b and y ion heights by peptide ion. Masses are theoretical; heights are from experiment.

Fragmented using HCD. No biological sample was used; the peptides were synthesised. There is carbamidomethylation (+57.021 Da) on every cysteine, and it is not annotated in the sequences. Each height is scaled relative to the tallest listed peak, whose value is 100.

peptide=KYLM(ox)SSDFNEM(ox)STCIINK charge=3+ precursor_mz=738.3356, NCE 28
147.113 <27> [y1+]
261.156 <93> [y2+]
292.166 <8> [b2+]
374.240 <51> [y3+]
374.705 <2> [y6++]
405.250 <12> [b3+]
421.192 <2> [b7++]
487.324 <18> [y4+]
491.738 <14> [y8++]
551.747 <9> [b9++]
552.285 <16> [b4+]
556.260 <7> [y9++]
616.269 <34> [b10++]
639.317 <4> [b5+]
647.354 <40> [y5+]
689.786 <12> [b11++]
726.349 <9> [b6+]
748.402 <36> [y6+]
783.826 <3> [b13++]
835.434 <100> [y7+]
841.376 <49> [b7+]
982.470 <44> [y8+]
988.444 <35> [b8+]
1102.487 <31> [b9+]
1111.512 <14> [y9+]
1225.555 <3> [y10+]
1231.530 <18> [b10+]

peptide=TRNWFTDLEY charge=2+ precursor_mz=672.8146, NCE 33
182.081 <33> [y1+]
258.156 <3> [b2+]
311.124 <3> [y2+]
353.177 <2> [b5++]
372.199 <4> [b3+]
403.701 <2> [b6++]
461.214 <6> [b7++]
517.756 <1> [b8++]
558.278 <11> [b4+]
705.347 <18> [b5+]
806.394 <8> [b6+]
921.421 <100> [b7+]
1034.505 <26> [b8+]
1163.548 <26> [b9+]

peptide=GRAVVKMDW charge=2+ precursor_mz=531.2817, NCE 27
205.097 <17> [y1+]
214.130 <3> [b2+]
285.167 <1> [b3+]
306.203 <2> [b6++]
320.124 <32> [y2+]
371.723 <12> [b7++]
384.235 <5> [b4+]
429.237 <100> [b8++]
451.165 <7> [y3+]
483.304 <19> [b5+]
579.260 <8> [y4+]
611.399 <33> [b6+]
678.328 <3> [y5+]
742.439 <27> [b7+]
848.433 <4> [y7+]
857.466 <12> [b8+]

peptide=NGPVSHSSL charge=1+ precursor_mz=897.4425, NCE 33
269.124 <35> [b3+]
443.225 <100> [y4+]
530.257 <85> [y5+]
592.284 <56> [b6+]
679.316 <46> [b7+]
726.378 <38> [y7+]
766.348 <12> [b8+]
783.400 <18> [y8+]

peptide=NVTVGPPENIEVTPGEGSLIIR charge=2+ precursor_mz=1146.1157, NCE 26
175.119 <4> [y1+]
214.119 <8> [b2+]
288.203 <2> [y2+]
315.166 <5> [b3+]
401.287 <1> [y3+]
471.256 <3> [b5+]
658.425 <5> [y6+]
794.404 <1> [b8+]
910.991 <100> [y17++]
939.502 <55> [y18++]
941.541 <40> [y9+]
989.036 <9> [y19++]
1021.531 <6> [b10+]
1039.560 <12> [y20++]
1042.589 <31> [y10+]
1141.658 <10> [y11+]
1249.642 <4> [b12+]
1270.700 <21> [y12+]
1350.690 <5> [b13+]
1383.784 <9> [y13+]
1497.827 <6> [y14+]
1723.922 <8> [y16+]
1820.975 <12> [y17+]
1877.997 <19> [y18+]

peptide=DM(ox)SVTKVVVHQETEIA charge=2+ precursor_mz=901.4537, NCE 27
263.070 <11> [b2+]
350.102 <6> [b3+]
620.821 <11> [b11++]
685.343 <22> [b12++]
735.867 <22> [b13++]
777.381 <11> [b7+]
800.388 <100> [b14++]
827.389 <22> [y7+]
843.940 <17> [y15++]
856.930 <56> [b15++]
876.450 <11> [b8+]
926.458 <11> [y8+]
975.518 <11> [b9+]
1112.577 <11> [b10+]

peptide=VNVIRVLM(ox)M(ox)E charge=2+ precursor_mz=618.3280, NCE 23
148.060 <14> [y1+]
214.119 <100> [b2+]
295.096 <82> [y2+]
313.187 <66> [b3+]
426.271 <11> [b4+]
442.131 <86> [y3+]
471.284 <28> [b8++]
511.772 <12> [y8++]
544.801 <58> [b9++]
555.215 <23> [y4+]
568.794 <11> [y9++]
582.372 <25> [b5+]
654.284 <19> [y5+]
681.441 <27> [b6+]
794.525 <84> [b7+]
810.385 <60> [y6+]
923.469 <78> [y7+]
941.560 <76> [b8+]
1022.537 <52> [y8+]
1136.580 <23> [y9+]

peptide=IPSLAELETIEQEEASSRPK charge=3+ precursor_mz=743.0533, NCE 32
147.113 <11> [y1+]
211.144 <34> [b2+]
244.166 <34> [y2+]
298.176 <43> [b3+]
323.188 <7> [y6++]
400.267 <11> [y3+]
411.260 <4> [b4+]
452.230 <8> [y8++]
482.297 <7> [b5+]
487.299 <27> [y4+]
516.259 <16> [y9++]
574.331 <71> [y5+]
580.781 <13> [y10++]
611.340 <49> [b6+]
637.323 <15> [y11++]
645.368 <100> [y6+]
687.847 <19> [y12++]
724.424 <15> [b7+]
752.368 <29> [y13++]
774.410 <100> [y7+]
808.910 <43> [y14++]
853.467 <25> [b8+]
873.431 <48> [y15++]
903.453 <89> [y8+]
908.950 <87> [y16++]
954.514 <27> [b9+]
965.492 <57> [y17++]
1009.008 <97> [y18++]
1031.512 <68> [y9+]
1057.534 <56> [y19++]
1067.598 <13> [b10+]
1160.554 <80> [y10+]
1196.641 <5> [b11+]
1273.638 <22> [y11+]
1374.686 <25> [y12+]
1503.729 <13> [y13+]
1616.813 <8> [y14+]

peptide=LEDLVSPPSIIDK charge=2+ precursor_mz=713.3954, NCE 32
147.113 <2> [y1+]
243.134 <27> [b2+]
262.140 <6> [y2+]
358.161 <100> [b3+]
375.224 <8> [y3+]
385.226 <3> [y7++]
471.245 <17> [b4+]
488.308 <3> [y4+]
570.313 <3> [b5+]
575.340 <2> [y5+]
657.345 <1> [b6+]
672.393 <12> [y6+]
769.445 <68> [y7+]
856.477 <69> [y8+]
955.546 <21> [y9+]
1068.630 <4> [y10+]
1183.657 <10> [y11+]

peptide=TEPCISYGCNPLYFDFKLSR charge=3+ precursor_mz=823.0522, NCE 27
175.119 <7> [y1+]
231.098 <45> [b2+]
262.151 <7> [y2+]
325.703 <7> [y5++]
375.235 <10> [y3+]
456.751 <3> [y7++]
503.330 <3> [y4+]
538.282 <14> [y8++]
601.265 <7> [b5+]
643.351 <28> [y10++]
650.398 <17> [y5+]
688.297 <3> [b6+]
700.372 <7> [y11++]
765.425 <21> [y6+]
780.387 <7> [y12++]
808.898 <48> [y13++]
890.430 <34> [y14++]
912.494 <48> [y7+]
933.946 <100> [y15++]
990.488 <62> [y16++]
1070.503 <24> [y17++]
1075.557 <45> [y8+]
1119.030 <83> [y18++]
1188.641 <3> [y9+]
1285.694 <24> [y10+]
1399.737 <7> [y11+]

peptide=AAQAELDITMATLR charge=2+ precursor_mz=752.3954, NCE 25
143.081 <10> [b2+]
175.119 <7> [y1+]
271.140 <44> [b3+]
288.203 <8> [y2+]
342.177 <30> [b4+]
389.251 <16> [y3+]
460.288 <19> [y4+]
471.220 <34> [b5+]
581.810 <1> [y10++]
584.304 <21> [b6+]
591.328 <25> [y5+]
681.358 <21> [y12++]
692.376 <64> [y6+]
699.331 <16> [b7+]
716.877 <2> [y13++]
805.460 <36> [y7+]
812.415 <13> [b8+]
913.463 <5> [b9+]
920.487 <100> [y8+]
1033.571 <90> [y9+]
1044.503 <2> [b10+]
1115.540 <2> [b11+]
1162.614 <68> [y10+]
1233.651 <64> [y11+]
1361.709 <2> [y12+]

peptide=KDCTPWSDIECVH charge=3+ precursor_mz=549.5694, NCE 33
156.077 <100> [y1+]
244.129 <8> [b2+]
255.145 <26> [y2+]
301.634 <1> [b5++]
329.155 <6> [y5++]
394.673 <5> [b6++]
404.160 <6> [b3+]
415.176 <25> [y3+]
438.189 <1> [b7++]
505.208 <35> [b4+]
544.218 <42> [y4+]
571.750 <1> [y9++]
602.260 <16> [b5+]
657.302 <17> [y5+]
746.316 <4> [b12++]
772.329 <13> [y6+]
788.340 <6> [b6+]
859.361 <17> [y7+]
875.372 <2> [b7+]
990.399 <12> [b8+]
1045.441 <1> [y8+]

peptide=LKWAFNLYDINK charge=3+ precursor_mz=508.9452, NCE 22
147.113 <2> [y1+]
242.186 <7> [b2+]
245.137 <1> [y4++]
261.156 <7> [y2+]
323.689 <2> [b5++]
326.669 <16> [y5++]
374.240 <10> [y3+]
380.711 <14> [b6++]
383.211 <10> [y6++]
428.266 <2> [b3+]
437.253 <13> [b7++]
440.232 <5> [y7++]
489.267 <63> [y4+]
499.303 <5> [b4+]
513.766 <4> [y8++]
518.784 <1> [b8++]
576.298 <2> [b9++]
642.325 <9> [y10++]
646.371 <8> [b5+]
652.330 <100> [y5+]
706.372 <13> [y11++]
760.414 <24> [b6+]
765.414 <21> [y6+]
873.498 <13> [b7+]
879.457 <8> [y7+]
1026.526 <2> [y8+]

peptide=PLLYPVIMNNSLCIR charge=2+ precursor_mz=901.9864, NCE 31
175.119 <5> [y1+]
211.144 <70> [b2+]
324.228 <61> [b3+]
448.234 <3> [y3+]
487.292 <13> [b4+]
648.350 <3> [y5+]
658.844 <10> [y11++]
683.413 <2> [b6+]
740.376 <5> [y12++]
762.393 <4> [y6+]
876.436 <9> [y7+]
1007.476 <19> [y8+]
1120.560 <14> [y9+]
1219.629 <7> [y10+]
1316.681 <100> [y11+]
1479.745 <12> [y12+]
1592.829 <5> [y13+]